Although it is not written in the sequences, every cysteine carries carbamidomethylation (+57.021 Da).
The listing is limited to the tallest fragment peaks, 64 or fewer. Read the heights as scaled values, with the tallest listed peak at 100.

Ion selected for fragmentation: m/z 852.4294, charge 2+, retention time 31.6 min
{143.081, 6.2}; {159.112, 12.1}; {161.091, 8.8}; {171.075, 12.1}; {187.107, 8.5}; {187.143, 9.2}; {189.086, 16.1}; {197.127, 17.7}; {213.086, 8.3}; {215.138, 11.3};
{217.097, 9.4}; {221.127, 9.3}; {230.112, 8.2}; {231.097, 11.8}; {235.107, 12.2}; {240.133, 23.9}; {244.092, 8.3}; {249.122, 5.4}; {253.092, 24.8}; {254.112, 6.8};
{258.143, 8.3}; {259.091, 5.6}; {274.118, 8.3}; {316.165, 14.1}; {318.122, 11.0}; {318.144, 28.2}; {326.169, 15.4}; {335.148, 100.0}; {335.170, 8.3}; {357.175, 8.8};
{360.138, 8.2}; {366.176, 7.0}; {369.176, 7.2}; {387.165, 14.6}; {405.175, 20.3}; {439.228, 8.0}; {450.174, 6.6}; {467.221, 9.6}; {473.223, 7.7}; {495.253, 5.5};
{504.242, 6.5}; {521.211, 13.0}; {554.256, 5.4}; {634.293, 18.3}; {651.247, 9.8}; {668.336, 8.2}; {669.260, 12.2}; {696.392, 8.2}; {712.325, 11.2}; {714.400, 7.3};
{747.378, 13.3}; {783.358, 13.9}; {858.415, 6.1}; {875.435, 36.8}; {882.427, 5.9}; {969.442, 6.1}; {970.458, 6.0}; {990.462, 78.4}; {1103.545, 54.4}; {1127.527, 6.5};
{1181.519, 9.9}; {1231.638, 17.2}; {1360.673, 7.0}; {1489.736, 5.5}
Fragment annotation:
187.143  a2
197.127  b2-18
213.086  internal-TE-18
215.138  b2
231.097  internal-TE
240.133  internal-EK-18
244.092  internal-DQ
258.143  internal-EK
259.091  internal-EE
318.122  y2-17
326.169  b3-18
335.148  y2
357.175  internal-IDQ
360.138  internal-TEE
450.174  y3
473.223  b4
521.211  y4
634.293  y5
696.392  b6-18
714.400  b6
747.378  y6
858.415  y7-17
875.435  y7
990.462  y8
1103.545  y9
1231.638  y10
1360.673  y11
1489.736  y12
Assignment: LTEEKIDQIIADCR
How sure: very strong
Modified residues: only the fixed ones | Chemical formula: C71H122N20O26S | Calculated mass: 1702.8560 Da | Precursor mass error: -6.9 ppm | Cleavages seen: 11 of 13 | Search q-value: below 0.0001 | Neutral mass: 1702.844 Da | Stretches of unproven order: L1-T2, C13-R14

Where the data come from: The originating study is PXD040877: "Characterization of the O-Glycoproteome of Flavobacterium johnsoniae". Sample source (organism): Flavobacterium johnsoniae UW101. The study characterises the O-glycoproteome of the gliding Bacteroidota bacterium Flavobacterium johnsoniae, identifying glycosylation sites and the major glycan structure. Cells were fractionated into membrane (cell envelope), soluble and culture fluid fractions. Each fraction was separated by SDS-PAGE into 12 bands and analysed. The sample: strain: UW101; material: soluble fraction; extract: SDS-PAGE gel bands, trypsin digest. The digest was prepared with trypsin. The peptides were measured on Orbitrap Fusion Lumos.